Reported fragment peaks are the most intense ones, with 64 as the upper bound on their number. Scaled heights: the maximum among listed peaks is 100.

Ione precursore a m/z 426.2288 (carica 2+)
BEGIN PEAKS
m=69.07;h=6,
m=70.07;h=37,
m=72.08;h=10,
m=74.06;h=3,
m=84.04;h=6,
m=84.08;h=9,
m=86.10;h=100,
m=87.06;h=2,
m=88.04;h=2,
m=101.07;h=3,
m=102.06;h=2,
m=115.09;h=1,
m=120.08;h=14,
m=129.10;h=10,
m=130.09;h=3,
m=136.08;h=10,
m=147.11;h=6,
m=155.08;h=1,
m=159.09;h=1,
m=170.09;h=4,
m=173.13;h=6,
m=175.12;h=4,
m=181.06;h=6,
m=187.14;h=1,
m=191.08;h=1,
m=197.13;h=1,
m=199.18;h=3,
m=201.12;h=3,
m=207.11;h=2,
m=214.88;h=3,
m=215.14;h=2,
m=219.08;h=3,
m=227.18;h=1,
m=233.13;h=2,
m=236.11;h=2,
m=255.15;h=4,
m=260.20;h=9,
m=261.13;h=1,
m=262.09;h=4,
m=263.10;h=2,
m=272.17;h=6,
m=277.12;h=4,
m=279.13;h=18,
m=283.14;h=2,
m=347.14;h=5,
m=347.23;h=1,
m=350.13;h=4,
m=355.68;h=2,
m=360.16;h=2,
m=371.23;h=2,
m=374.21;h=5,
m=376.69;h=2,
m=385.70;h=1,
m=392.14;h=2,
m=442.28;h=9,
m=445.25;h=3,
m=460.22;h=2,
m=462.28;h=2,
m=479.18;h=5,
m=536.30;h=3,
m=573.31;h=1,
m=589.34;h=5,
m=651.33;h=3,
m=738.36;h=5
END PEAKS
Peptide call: ISDFELK, probability 0.98
Molecular formula: C39H62N8O13; Calculated monoisotopic mass: 850.4436 Da; Matched intensity: 50%; Protein: DNA sliding clamp PCNA (PANT1444_LOCUS20994, A0A7S0NGB5); Location: 111-117
Peak assignments:
ion	m/z
immonium E-H2O	84.04
immonium K-NH3	84.08
immonium L/I	86.10
immonium D	88.04
immonium E	102.06
immonium F	120.08
y1-H2O	129.10
y1-NH3	130.09
y1	147.11
a2	173.13
b2	201.12
y2	260.20
int SDF	350.13
y3-H2O	371.23
int DFE	392.14
int SDFE	479.18
y4	536.30
y5	651.33
y6	738.36

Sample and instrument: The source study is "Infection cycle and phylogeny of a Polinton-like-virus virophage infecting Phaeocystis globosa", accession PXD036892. The sample: method: Q Exactive HF. Proteolysis: trypsin. Which fragmentation method? HCD.